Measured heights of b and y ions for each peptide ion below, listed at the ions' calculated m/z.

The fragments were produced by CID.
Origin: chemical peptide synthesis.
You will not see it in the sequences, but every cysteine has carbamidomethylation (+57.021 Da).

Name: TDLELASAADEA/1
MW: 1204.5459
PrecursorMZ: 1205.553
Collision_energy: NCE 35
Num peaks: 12
459.209 30 b(4)
563.231 70 y(6)
634.268 60 y(7)
643.330 120 b(6)
730.362 80 b(7)
747.352 60 y(8)
801.399 380 b(8)
872.436 380 b(9)
876.395 20 y(9)
987.463 370 b(10)
989.479 20 y(10)
1116.505 999 b(11)

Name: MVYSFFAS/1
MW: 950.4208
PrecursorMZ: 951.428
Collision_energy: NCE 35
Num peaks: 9
394.180 20 b(3)
471.224 20 y(4)
481.212 20 b(4)
558.256 30 y(5)
628.280 120 b(5)
721.319 120 y(6)
775.348 599 b(6)
820.388 30 y(7)
846.385 999 b(7)

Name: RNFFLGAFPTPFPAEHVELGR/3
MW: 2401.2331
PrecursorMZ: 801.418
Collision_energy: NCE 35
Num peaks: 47
345.224 53 y(3)
355.701 42 y(6) 2+
403.719 21 b(7) 2+
418.220 11 b(3)
420.222 32 y(7) 2+
455.741 32 y(8) 2+
474.267 117 y(4)
477.253 42 b(8) 2+
504.267 733 y(9) 2+
525.780 11 b(9) 2+
565.288 32 b(4)
573.336 85 y(5)
576.303 42 b(10) 2+
577.801 42 y(10) 2+
624.830 42 b(11) 2+
626.328 776 y(11) 2+
676.852 32 y(12) 2+
678.372 64 b(5)
698.364 64 b(12) 2+
710.394 117 y(6)
725.378 521 y(13) 2+
735.394 74 b(6)
746.890 42 b(13) 2+
782.409 42 b(14) 2+
806.431 191 b(7)
834.431 21 y(15) 2+
839.437 74 y(7)
846.930 32 b(15) 2+
862.941 32 y(16) 2+
910.474 64 y(8)
915.460 96 b(16) 2+
919.483 32 y(17) 2+
953.499 999 b(8)
964.994 32 b(17) 2+
993.018 11 y(18) 2+
1007.527 574 y(9)
1029.515 106 b(18) 2+
1050.552 11 b(9)
1086.057 53 b(19) 2+
1114.568 42 b(20) 2+
1123.573 32 y(20) 2+
1151.600 404 b(10)
1154.595 117 y(10)
1251.648 393 y(11)
1352.696 53 y(12)
1395.721 128 b(12)
1449.749 74 y(13)

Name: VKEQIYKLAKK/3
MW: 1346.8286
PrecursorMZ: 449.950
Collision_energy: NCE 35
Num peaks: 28
147.113 93 y(1)
173.626 21 y(3) 2+
228.171 165 b(2)
230.168 31 y(4) 2+
243.140 10 b(4) 2+
275.208 21 y(2)
294.216 31 y(5) 2+
346.245 72 y(3)
357.213 82 b(3)
375.747 93 y(6) 2+
381.213 21 b(6) 2+
432.289 433 y(7) 2+
459.329 124 y(4)
485.272 41 b(4)
496.319 51 y(8) 2+
501.803 62 b(8) 2+
537.321 62 b(9) 2+
560.840 999 y(9) 2+
587.424 103 y(5)
598.356 113 b(5)
601.369 577 b(10) 2+
624.887 443 y(10) 2+
750.487 51 y(6)
761.419 82 b(6)
863.571 31 y(7)
889.514 21 b(7)
1002.598 21 b(8)
1073.635 103 b(9)

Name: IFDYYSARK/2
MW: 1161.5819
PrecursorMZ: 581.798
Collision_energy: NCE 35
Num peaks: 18
261.160 140 b(2)
303.214 40 y(2)
312.677 10 y(5) 2+
374.251 70 y(3)
376.187 410 b(3)
394.208 170 y(6) 2+
451.722 539 y(7) 2+
461.283 390 y(4)
508.745 20 b(8) 2+
525.256 759 y(8) 2+
539.250 90 b(4)
624.346 549 y(5)
702.313 50 b(5)
787.410 599 y(6)
789.345 30 b(6)
902.437 999 y(7)
1016.484 140 b(8)
1049.505 100 y(8)

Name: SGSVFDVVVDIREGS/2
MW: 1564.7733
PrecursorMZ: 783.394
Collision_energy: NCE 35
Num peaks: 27
292.114 34 y(3)
331.161 34 b(4)
437.735 11 y(8) 2+
448.215 804 y(4)
478.230 46 b(5)
544.783 11 y(10) 2+
561.299 632 y(5)
593.257 115 b(6)
618.317 23 y(11) 2+
637.841 80 b(12) 2+
667.851 57 y(12) 2+
676.326 999 y(6)
692.325 390 b(7)
702.362 276 b(13) 2+
711.367 23 y(13) 2+
730.873 333 b(14) 2+
739.878 46 y(14) 2+
775.394 459 y(7)
791.393 149 b(8)
874.463 953 y(8)
890.462 368 b(9)
973.531 218 y(9)
1005.489 241 b(10)
1088.558 299 y(10)
1118.573 425 b(11)
1235.627 253 y(11)
1274.674 230 b(12)

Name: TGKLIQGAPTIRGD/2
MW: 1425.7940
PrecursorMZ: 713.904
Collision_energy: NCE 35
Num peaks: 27
287.171 110 b(3)
347.167 70 y(3)
385.232 20 b(8) 2+
400.255 340 b(4)
460.251 30 y(4)
484.282 20 b(10) 2+
513.340 519 b(5)
514.280 150 y(10) 2+
540.824 20 b(11) 2+
561.299 40 y(5)
570.822 20 y(11) 2+
618.875 180 b(12) 2+
634.870 230 y(12) 2+
641.398 340 b(6)
647.385 90 b(13) 2+
658.352 759 y(6)
663.380 90 y(13) 2+
698.420 80 b(7)
729.389 170 y(7)
769.457 370 b(8)
786.410 999 y(8)
866.509 20 b(9)
914.469 759 y(9)
967.557 30 b(10)
1027.553 599 y(10)
1080.641 80 b(11)
1140.637 310 y(11)

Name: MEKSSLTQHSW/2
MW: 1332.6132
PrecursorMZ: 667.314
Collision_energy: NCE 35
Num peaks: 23
205.097 20 y(1)
261.090 30 b(2)
292.129 80 y(2)
389.185 50 b(3)
429.188 90 y(3)
473.225 20 y(8) 2+
476.217 90 b(4)
521.753 110 b(9) 2+
537.272 310 y(9) 2+
557.247 90 y(4)
563.249 50 b(5)
565.269 370 b(10) 2+
601.794 80 y(10) 2+
658.294 999 y(5)
676.333 50 b(6)
771.378 70 y(6)
777.381 60 b(7)
858.410 130 y(7)
905.440 90 b(8)
945.442 260 y(8)
1042.499 120 b(9)
1073.537 60 y(9)
1129.531 20 b(10)

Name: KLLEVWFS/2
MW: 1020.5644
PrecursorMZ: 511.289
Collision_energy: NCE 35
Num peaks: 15
242.186 40 b(2)
242.660 20 b(4) 2+
253.118 410 y(2)
355.270 200 b(3)
385.234 40 b(6) 2+
439.198 709 y(3)
458.768 939 b(7) 2+
484.313 539 b(4)
538.266 240 y(4)
583.381 999 b(5)
667.309 130 y(5)
769.461 759 b(6)
780.393 70 y(6)
893.477 10 y(7)
916.529 759 b(7)

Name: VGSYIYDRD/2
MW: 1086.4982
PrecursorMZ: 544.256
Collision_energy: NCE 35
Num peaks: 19
157.097 10 b(2)
244.129 70 b(3)
290.146 70 y(2)
341.164 20 y(5) 2+
405.173 160 y(3)
407.193 80 b(4)
422.695 20 y(6) 2+
466.211 120 y(7) 2+
477.738 130 b(8) 2+
494.722 70 y(8) 2+
520.277 300 b(5)
568.236 999 y(4)
681.320 529 y(5)
683.340 70 b(6)
798.367 40 b(7)
844.384 190 y(6)
931.416 170 y(7)
954.468 10 b(8)
988.437 100 y(8)

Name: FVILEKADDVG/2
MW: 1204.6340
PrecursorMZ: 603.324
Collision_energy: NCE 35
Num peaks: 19
247.144 200 b(2)
290.135 10 y(3)
360.228 150 b(3)
401.247 20 b(7) 2+
405.162 20 y(4)
458.761 20 b(8) 2+
473.312 90 b(4)
476.199 20 y(5)
480.256 90 y(9) 2+
516.274 390 b(9) 2+
529.790 130 y(10) 2+
565.808 999 b(10) 2+
730.450 30 b(6)
733.336 200 y(7)
801.487 40 b(7)
846.420 260 y(8)
916.514 70 b(8)
959.504 480 y(9)
1031.541 370 b(9)